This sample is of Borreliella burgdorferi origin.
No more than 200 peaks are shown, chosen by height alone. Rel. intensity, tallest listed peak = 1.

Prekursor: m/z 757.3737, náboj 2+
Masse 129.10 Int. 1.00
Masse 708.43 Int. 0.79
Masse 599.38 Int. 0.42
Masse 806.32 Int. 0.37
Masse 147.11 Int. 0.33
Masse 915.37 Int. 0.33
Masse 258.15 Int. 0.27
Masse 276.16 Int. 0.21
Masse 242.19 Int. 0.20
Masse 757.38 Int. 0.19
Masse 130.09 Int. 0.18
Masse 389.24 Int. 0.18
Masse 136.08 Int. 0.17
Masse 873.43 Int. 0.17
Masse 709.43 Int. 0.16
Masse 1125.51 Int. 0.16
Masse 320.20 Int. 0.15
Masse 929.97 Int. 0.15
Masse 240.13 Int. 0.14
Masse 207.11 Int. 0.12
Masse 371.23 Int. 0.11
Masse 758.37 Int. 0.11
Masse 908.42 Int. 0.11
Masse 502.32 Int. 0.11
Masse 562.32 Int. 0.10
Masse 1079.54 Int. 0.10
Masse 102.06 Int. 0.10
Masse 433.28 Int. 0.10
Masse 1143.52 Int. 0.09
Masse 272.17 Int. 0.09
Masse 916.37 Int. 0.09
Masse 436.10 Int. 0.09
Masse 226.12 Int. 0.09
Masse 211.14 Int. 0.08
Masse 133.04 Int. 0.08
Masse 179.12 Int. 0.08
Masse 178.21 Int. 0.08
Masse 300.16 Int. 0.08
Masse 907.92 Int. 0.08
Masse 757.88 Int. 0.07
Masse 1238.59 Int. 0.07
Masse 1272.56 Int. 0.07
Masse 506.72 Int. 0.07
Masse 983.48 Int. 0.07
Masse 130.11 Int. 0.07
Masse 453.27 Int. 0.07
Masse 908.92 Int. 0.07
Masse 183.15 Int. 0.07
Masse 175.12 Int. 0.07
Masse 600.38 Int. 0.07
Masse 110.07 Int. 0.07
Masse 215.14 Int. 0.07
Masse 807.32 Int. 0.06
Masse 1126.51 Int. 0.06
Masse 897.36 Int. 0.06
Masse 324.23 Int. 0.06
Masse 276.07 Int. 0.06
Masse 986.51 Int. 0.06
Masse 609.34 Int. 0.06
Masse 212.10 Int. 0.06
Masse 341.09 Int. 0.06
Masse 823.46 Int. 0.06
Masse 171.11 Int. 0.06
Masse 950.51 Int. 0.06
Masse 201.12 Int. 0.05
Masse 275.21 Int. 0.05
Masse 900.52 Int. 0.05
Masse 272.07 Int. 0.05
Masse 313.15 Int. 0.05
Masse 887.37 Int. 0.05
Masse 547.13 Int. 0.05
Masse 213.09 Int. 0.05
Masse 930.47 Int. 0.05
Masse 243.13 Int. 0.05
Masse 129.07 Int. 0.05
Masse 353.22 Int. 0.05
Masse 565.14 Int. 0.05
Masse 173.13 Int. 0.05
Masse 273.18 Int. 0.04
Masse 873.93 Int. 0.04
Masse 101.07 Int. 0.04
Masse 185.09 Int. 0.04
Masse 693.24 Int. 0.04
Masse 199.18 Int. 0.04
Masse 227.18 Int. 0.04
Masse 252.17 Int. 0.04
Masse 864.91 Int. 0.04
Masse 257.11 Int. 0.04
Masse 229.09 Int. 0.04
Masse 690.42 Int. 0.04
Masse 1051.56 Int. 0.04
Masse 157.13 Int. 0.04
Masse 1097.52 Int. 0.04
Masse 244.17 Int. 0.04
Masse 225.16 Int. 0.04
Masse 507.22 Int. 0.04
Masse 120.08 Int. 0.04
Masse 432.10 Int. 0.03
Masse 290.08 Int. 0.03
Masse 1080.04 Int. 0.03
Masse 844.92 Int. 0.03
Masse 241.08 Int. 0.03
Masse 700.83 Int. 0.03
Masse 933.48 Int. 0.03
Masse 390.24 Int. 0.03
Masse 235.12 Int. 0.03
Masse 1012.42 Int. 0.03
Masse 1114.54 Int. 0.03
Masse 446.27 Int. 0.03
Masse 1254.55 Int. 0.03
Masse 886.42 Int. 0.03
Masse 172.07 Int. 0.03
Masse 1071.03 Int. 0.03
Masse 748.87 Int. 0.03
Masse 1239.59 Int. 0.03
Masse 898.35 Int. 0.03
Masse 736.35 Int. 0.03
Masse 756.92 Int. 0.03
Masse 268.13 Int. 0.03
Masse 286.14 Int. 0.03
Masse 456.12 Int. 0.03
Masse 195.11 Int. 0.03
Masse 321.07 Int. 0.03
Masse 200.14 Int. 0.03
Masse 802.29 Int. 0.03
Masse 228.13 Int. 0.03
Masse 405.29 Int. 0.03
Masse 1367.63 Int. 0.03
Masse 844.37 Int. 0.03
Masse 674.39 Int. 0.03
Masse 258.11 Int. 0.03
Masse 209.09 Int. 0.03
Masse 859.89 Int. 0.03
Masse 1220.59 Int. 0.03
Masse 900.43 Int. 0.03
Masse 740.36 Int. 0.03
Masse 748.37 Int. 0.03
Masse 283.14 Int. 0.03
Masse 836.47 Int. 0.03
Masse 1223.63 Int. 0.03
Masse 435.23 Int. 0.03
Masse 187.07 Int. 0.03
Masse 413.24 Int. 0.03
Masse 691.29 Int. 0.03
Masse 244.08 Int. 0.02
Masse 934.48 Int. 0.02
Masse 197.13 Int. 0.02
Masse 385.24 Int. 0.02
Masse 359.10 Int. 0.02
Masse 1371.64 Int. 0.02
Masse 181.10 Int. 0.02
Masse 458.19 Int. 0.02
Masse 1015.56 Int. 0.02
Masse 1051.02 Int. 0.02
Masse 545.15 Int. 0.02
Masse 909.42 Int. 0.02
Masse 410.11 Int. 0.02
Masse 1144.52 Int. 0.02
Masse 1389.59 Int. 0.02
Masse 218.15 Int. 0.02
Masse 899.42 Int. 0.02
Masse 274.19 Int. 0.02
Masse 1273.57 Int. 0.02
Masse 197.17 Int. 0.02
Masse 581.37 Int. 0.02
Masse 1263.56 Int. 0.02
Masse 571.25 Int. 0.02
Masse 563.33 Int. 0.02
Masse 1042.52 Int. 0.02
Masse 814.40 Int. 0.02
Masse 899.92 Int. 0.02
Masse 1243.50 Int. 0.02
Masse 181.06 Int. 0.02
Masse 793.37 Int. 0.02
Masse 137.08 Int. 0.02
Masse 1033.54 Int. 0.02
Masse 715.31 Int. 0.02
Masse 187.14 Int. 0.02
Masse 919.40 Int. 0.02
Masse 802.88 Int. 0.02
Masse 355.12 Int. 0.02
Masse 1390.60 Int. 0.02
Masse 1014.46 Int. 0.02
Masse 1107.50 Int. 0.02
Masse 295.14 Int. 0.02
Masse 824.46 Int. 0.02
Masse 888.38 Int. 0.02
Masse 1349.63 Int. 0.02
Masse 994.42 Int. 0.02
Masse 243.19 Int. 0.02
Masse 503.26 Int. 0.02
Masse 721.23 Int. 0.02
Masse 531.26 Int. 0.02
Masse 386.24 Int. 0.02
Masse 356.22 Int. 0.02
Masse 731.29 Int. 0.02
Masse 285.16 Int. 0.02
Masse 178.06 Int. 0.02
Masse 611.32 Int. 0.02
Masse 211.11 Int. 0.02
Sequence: no confident match
Precursor neutral mass: 1512.733 Da